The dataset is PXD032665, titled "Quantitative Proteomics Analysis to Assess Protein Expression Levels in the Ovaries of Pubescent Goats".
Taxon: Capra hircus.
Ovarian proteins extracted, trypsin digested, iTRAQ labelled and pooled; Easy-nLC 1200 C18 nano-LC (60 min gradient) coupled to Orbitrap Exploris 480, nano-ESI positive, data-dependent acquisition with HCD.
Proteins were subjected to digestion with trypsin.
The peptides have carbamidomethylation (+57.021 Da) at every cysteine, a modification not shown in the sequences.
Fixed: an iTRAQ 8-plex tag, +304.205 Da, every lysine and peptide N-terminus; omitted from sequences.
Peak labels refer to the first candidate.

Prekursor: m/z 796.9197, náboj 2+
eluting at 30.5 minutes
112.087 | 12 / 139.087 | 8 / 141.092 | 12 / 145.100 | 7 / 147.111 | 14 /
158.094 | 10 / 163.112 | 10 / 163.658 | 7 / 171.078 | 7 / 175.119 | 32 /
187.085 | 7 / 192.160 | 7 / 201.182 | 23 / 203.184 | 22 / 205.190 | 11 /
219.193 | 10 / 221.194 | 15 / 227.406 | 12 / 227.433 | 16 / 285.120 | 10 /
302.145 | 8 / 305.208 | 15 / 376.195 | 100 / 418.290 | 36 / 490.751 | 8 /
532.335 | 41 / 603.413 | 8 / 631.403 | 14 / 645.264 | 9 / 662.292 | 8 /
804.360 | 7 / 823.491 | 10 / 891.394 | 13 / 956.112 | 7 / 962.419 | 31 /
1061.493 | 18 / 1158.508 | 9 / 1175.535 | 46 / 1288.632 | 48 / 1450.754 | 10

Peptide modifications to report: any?
No.

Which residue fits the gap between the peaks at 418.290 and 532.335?
Subtraction gives 114.045, which matches the residue mass of asparagine (N) (114.043).

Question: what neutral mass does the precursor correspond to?
The neutral mass is 1591.825 Da, from (m/z − 1.00728) × 2.

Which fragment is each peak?
175.119 y1
376.195 y4
662.292 y8
804.360 y10
891.394 y11
962.419 y12
1061.493 y13
1175.535 y14
418.290 b1
532.335 b2
631.403 b3
158.094 y1-NH3
302.145 y3-NH3
645.264 y8-NH3
1158.508 y14-NH3
603.413 a3
112.087 R-NH3 immonium

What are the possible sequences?
LNVASAAGGGDGGSR - 99%

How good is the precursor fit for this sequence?
Against the calculated m/z of 796.9183, the error is +1.7 ppm.

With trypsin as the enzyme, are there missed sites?
Missed cleavages: none.

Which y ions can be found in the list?
y1, y4, y8, y10, y11, y12, y13 and y14.